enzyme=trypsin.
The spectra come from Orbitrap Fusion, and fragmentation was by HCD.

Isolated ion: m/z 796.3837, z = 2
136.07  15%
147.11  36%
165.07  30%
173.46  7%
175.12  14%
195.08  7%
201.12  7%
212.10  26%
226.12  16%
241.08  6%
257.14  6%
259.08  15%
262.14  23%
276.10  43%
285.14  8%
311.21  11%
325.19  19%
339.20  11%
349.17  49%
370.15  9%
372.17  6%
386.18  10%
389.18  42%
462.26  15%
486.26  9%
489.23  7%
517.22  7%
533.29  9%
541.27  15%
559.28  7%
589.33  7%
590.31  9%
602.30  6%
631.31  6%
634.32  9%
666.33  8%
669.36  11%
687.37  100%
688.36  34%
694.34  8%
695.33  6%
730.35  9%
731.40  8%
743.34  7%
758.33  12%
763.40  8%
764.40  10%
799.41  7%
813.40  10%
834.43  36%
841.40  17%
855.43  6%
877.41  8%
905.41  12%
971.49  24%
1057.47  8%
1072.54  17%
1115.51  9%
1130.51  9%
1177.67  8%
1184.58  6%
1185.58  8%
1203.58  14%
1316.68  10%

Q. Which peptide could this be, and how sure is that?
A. M[Oxidation]QIMTHFPGAISDK
Match probability: 0.99

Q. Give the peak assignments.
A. y1 (147.11); y2 (262.14); y3 (349.17); y4 (462.26); y5 (533.29); y6 (590.31); y7 (687.37); y8 (834.43); y9 (971.49); y10 (1072.54); y11 (1203.58); y11²⁺ (602.30); y12 (1316.68); b2 (276.10); b3 (389.18); b6 (758.33); b7 (905.41); b10 (1130.51); y7-H2O (669.36); y11-H2O (1185.58); b2-CH4SO (212.10); b3-CH4SO (325.19); b6-CH4SO (694.34); b7-CH4SO (841.40); a7 (877.41); int(IS) (201.12); int(PGA) (226.12); int(HF) (285.14); int(PGAI) (339.20); int(MTH) (370.15); int(THF) (386.18); int(MTHF) (517.22)

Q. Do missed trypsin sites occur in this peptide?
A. The peptide contains none.

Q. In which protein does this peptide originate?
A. D-beta-hydroxybutyrate dehydrogenase, mitochondrial (Bdh1, Q80XN0), residues 326 to 339.

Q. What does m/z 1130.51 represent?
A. The peak at m/z 1130.51 is b10: the first 10 residues (MQIMTHFPGA), charge 1+.